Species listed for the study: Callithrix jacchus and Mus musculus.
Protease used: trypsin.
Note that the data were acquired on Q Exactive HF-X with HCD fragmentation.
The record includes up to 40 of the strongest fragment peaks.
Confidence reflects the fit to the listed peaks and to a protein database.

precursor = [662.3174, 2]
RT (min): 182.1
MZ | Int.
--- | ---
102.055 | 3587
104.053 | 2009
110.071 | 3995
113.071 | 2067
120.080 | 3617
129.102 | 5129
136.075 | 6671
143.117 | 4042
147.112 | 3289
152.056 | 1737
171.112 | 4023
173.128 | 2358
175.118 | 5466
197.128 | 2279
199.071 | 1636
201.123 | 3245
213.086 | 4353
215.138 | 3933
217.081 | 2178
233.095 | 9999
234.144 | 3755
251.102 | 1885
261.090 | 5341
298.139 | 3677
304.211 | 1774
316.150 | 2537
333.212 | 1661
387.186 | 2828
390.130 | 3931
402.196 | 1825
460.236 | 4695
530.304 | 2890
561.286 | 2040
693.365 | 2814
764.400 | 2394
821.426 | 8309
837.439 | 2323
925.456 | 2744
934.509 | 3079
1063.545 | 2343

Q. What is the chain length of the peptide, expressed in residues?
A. 12 residues long.

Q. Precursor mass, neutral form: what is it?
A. 1322.620 Da, which is the difference m/z − 1.00728 multiplied by 2.

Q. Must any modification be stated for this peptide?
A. Yes, the peptide has carboxymethylation on C1.

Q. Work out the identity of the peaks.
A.
* 175.118 = y(1) +R
* 530.304 = y(5)
* 693.365 = y(6) +Y
* 764.400 = y(7) +A
* 821.426 = y(8) +G
* 934.509 = y(9) +L
* 1063.545 = y(10) +E
* 261.090 = b(2) +C[Carboxymethyl]V
* 390.130 = b(3) +E
* 233.095 = a(2)
* 102.055 = immonium E
* 136.075 = immonium Y

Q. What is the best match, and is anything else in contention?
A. C[Carboxymethyl]VELGAYGQAVR, good

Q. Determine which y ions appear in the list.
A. y1, y5, y6, y7, y8, y9 and y10.

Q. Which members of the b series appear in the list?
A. b2 and b3.

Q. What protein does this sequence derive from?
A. Vacuolar protein sorting-associated protein 51 homolog (Vps51, Q3UVL4, Mus musculus), residues 190 to 201; it is shared, with other genes numbering 1.

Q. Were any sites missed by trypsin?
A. Zero missed sites.